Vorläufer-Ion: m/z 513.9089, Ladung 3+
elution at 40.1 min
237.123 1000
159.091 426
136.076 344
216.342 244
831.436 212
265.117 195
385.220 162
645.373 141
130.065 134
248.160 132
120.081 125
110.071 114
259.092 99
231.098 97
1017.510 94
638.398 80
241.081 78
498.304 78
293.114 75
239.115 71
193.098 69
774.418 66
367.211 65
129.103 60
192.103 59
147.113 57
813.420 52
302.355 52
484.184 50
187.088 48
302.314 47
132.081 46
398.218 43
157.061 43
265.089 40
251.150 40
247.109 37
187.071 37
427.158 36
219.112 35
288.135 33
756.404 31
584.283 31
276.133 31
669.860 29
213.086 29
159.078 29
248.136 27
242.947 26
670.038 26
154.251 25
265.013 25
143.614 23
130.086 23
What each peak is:
110.071 imm. H
120.081 imm. F
129.103 y(1)-H2O+
130.086 y(1)-NH3+
136.076 imm. Y
147.113 y(1)+
159.078 internal GE-CO
159.091 imm. W
187.071 internal GE
231.098 internal EE-CO
237.123 a(2)+
239.115 internal HT
241.081 internal EE-H2O
247.109 b(2)-H2O+
248.160 y(2)+
251.150 internal LH
259.092 internal EE
265.117 b(2)+
293.114 internal YE
367.211 y(3)-H2O+
385.220 y(3)+
398.218 internal FLH
498.304 y(4)+
645.373 y(5)+
756.404 y(6)-H2O+
774.418 y(6)+
813.420 y(7)-H2O+
831.436 y(7)+
1017.510 y(8)+
Leading candidate: TYEEWGEFLHTK, firm, 99%
Modifications: none
Elemental formula: C72H98N16O22
Calculated mass: 1538.7042 Da
Mass error: +0.5 ppm
Explained intensity: 76%
Backbone bonds with an ion: 9 of 11
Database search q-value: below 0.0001
Protein match: Dynamin GTPase (QR46_4229, A0A132NNZ5)
Measured neutral mass: 1538.705 Da
Residues the ladder does not order: T1-Y2

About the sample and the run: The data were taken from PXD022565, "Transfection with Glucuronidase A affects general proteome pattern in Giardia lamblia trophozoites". Species of origin: Giardia duodenalis assemblage B. The sample: strain: WBC6; material: trophozoites; genotype: wild type (untransfected); medium: modified TYI-S-33. The digest was prepared with trypsin. Precursors were fragmented using HCD; instrument: Q Exactive HF.